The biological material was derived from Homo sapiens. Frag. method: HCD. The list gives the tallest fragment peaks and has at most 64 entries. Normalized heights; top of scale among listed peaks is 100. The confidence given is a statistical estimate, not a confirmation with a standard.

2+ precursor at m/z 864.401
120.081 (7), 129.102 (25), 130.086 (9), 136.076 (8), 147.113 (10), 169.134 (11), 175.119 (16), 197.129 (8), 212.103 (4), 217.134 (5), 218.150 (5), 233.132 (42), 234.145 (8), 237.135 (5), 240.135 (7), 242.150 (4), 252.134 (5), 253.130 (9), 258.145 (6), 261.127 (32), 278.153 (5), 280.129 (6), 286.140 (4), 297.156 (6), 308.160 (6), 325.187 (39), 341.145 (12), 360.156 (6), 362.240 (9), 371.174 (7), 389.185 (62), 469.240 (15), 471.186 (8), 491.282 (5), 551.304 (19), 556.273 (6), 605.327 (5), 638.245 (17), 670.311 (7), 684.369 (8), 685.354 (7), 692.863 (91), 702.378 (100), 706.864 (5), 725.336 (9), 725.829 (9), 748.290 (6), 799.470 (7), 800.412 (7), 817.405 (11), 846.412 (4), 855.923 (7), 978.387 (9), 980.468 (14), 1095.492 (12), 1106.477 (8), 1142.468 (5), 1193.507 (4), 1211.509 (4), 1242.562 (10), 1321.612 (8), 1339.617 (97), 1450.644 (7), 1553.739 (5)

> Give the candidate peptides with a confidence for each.
M(+15.99)LQPFDYDPNEKSK (prob. 99%)

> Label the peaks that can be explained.
  120.081 Imm-F
  129.102 y1-H2O
  130.086 y1-NH3
  136.076 Imm-Y
  147.113 y1
  197.129 b2-CH4SO
  212.103 PN internal
  233.132 a2
  234.145 y2
  240.135 EK-H2O internal
  242.150 LQ internal
  258.145 EK internal
  261.127 b2
  325.187 b3-CH4SO
  341.145 PNE internal
  360.156 PFD internal
  362.240 y3
  371.174 b3-H2O
  389.185 b3
  469.240 PNEK internal
  491.282 y4
  556.273 PNEKS internal
  605.327 y5
  638.245 PFDYD internal
  670.311 y11(2+)
  684.369 y6-H2O
  685.354 y6-NH3
  702.378 y6
  725.336 y12-H2O(2+)
  725.829 y12-NH3(2+)
  817.405 y7
  980.468 y8
  1095.492 y9
  1242.562 y10
  1321.612 y11-H2O
  1339.617 y11
  1450.644 y12-NH3

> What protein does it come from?
Vesicle-associated membrane protein-associated protein A (VAPA, Q9P0L0), residues 79 to 92; number of other genes with the same peptide: 1.

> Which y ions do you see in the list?
y1, y2, y3, y4, y5, y6, y7, y8, y9, y10 and y11.

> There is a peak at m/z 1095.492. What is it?
Identity of m/z 1095.492: y9 - the last 9 residues (DYDPNEKSK), charge 1+.

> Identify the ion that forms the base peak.
The peak at m/z 702.378 is y6: the last 6 residues (PNEKSK), charge 1+.